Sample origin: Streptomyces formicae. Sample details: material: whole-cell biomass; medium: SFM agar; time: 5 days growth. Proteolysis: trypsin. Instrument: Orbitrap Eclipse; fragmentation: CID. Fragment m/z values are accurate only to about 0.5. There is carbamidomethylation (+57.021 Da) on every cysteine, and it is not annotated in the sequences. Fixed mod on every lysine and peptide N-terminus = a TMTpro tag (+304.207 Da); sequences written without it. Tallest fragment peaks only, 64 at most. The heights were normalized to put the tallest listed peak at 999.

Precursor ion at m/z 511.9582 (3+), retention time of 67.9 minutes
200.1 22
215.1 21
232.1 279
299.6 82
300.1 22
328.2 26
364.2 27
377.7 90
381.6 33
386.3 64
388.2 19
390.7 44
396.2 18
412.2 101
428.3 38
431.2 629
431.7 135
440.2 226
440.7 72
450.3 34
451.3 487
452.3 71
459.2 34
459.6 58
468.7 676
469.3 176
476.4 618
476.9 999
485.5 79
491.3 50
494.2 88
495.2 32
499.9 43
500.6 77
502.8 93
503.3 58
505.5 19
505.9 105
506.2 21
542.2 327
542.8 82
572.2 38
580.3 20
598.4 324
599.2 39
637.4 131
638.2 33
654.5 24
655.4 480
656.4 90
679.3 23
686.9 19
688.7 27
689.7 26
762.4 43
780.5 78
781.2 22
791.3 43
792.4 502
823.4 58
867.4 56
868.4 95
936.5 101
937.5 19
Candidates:
- MDGATVGFK - almost certain, 99%
PTMs: only the fixed ones; Elemental formula: C56[13C]14H114N12[15N]4O19S; Source protein: Putative lipoprotein (KY5_5078, A0A291QF03); Location: 303-311; Neutral mass: 1532.853 Da; Order taken from the database: M1-A4
Peaks accounted for: 451.3 = y1, 598.4 = y2, 299.6 = y2(2+), 655.4 = y3, 377.7 = y4(2+), 428.3 = y5(2+), 679.3 = b4, 780.5 = b5, 390.7 = b5(2+), 440.2 = b6(2+), 936.5 = b7, 468.7 = b7(2+), 542.2 = b8(2+), 637.4 = y3-H2O, 762.4 = b5-H2O, 431.2 = b6-H2O(2+), 452.3 = y1+i, 599.2 = y2+i, 638.2 = y3-H2O+i, 656.4 = y3+i, 937.5 = b7+i